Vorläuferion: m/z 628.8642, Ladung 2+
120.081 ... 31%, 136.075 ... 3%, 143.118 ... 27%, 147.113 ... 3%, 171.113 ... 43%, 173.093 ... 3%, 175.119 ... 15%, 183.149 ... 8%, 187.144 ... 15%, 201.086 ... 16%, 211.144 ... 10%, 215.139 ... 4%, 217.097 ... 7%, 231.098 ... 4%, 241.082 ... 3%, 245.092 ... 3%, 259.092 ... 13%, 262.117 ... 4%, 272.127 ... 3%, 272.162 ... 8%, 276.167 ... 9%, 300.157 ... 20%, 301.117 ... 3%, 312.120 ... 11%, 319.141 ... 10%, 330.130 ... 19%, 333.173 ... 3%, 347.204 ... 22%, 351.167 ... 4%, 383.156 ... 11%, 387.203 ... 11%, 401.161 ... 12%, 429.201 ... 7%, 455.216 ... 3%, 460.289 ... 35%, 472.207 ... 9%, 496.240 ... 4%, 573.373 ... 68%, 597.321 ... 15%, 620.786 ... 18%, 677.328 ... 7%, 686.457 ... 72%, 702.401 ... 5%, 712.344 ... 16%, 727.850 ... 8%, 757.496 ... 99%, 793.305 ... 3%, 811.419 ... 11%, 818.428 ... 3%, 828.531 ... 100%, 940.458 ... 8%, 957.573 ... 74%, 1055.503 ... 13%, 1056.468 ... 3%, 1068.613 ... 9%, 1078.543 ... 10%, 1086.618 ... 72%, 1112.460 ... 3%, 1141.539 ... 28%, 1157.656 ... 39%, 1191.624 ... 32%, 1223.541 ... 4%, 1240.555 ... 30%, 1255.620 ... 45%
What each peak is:
175.119  y1
276.167  y2
347.204  y3
460.289  y4
573.373  y5
686.457  y6
757.496  y7
828.531  y8
957.573  y9
1086.618  y10
1157.656  y11
171.113  b2
300.157  b3
429.201  b4
1068.613  y10-H2O
143.118  a2
272.162  a3
173.093  internal AT
201.086  internal AE
231.098  internal EE-CO
241.082  internal EE-H2O
259.092  internal EE
312.120  internal AEE-H2O
330.130  internal AEE
First choice: VAEEAAILLATR
P(correct): 99%
Error: +0.2 ppm; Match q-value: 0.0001; Precursor neutral mass: 1255.714 Da; Order not fixed by the main ion series: none

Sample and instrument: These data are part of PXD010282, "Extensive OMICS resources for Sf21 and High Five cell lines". Species in the dataset: Spodoptera frugiperda and Trichoplusia ni. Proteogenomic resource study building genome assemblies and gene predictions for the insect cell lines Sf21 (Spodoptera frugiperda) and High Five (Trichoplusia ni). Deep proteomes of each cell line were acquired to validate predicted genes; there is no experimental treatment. Peptides were generated by digestion with trypsin. These are deconvoluted peaks, so an ion of higher charge, the precursor included, can appear at its 1+ m/z.